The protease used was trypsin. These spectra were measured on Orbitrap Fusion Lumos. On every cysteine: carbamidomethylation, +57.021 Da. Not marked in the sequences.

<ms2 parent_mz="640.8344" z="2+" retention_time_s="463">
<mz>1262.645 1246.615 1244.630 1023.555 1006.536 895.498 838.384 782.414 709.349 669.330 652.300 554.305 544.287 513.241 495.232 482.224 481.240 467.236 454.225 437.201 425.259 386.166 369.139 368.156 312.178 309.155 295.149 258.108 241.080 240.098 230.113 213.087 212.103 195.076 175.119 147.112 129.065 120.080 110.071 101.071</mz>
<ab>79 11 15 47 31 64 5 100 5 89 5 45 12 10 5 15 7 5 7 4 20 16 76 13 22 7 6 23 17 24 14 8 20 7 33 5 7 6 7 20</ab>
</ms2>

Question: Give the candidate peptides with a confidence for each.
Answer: QEQLLDEIHR, confident

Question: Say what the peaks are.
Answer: 175.119 = y1, 312.178 = y2, 425.259 = y3, 554.305 = y4, 669.330 = y5, 782.414 = y6, 895.498 = y7, 1023.555 = y8, 258.108 = b2, 386.166 = b3, 295.149 = y2-NH3, 652.300 = y5-NH3, 1006.536 = y8-NH3, 240.098 = b2-H2O, 241.080 = b2-NH3, 368.156 = b3-H2O, 369.139 = b3-NH3, 481.240 = b4-H2O, 482.224 = b4-NH3, 709.349 = b6-H2O, 838.384 = b7-H2O, 101.071 = a1, 230.113 = a2, 110.071 = imm(H)

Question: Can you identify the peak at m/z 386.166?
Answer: At m/z 386.166: b3, corresponding to the first 3 residues (QEQ), charge 1+.

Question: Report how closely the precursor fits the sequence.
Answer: The theoretical m/z is 640.8333, which gives an error of +1.7 ppm.

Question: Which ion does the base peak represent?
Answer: m/z 782.414 corresponds to y6, i.e. the last 6 residues (LDEIHR), charge 1+.